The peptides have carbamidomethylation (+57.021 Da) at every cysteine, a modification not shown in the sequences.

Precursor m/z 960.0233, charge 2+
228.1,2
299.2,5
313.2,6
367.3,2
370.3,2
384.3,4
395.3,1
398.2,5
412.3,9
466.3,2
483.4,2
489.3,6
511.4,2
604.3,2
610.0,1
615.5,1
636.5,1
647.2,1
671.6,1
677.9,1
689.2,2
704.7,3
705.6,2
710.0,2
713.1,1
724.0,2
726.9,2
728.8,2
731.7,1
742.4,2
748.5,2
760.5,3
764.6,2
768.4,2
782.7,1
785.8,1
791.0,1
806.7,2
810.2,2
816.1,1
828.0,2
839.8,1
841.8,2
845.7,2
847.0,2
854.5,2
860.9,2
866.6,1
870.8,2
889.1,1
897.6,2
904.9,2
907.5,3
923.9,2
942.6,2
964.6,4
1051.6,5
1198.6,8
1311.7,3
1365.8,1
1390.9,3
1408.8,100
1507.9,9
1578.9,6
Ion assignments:
y5	489.3
y8 +GVD	760.5
y9 +F	907.5
y10 +G	964.6
y11 +S	1051.6
y13 +IF	1311.7
y14 +P	1408.8
y15 +V	1507.9
y16 +A	1578.9
b3 +VGA	228.1
b5 +IA	412.3
b6 +V	511.4
y14-H2O	1390.9
a4	313.2
a5	384.3
a6	483.4
ID: VGAIAVPIFSGFGVDAAATR (99%)
Modified residues: none
Precursor mass error: +0.4 ppm
Matched intensity: 64%
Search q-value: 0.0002
Observed mass: 1918.032 Da
Residues whose order the peaks leave open: V1-A3, I8-F9, G13-D15, A16-R20

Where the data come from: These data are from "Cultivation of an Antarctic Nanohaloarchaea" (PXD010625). Cell pellet bead-beaten in RIPA buffer; proteins separated on 3-8% Tris-acetate gel, silver-stained, sliced by size range, reduced, alkylated, trypsin-digested in gel; nanoLC-MS/MS on Orbitrap Fusion Lumos. Experimental condition: run type: fraction series; organism: Candidatus Nanohaloarchaeum antarcticus with Halorubrum lacusprofundi (enrichment co-culture); material: cells (whole cell protein extract); extract: SDS-PAGE gel slice, in-gel trypsin digest; fraction: gel slice 95-175 kDa. Enzyme: trypsin. Run on Orbitrap Fusion Lumos. Low-resolution MS/MS; allow 0.5 m/z on fragment masses.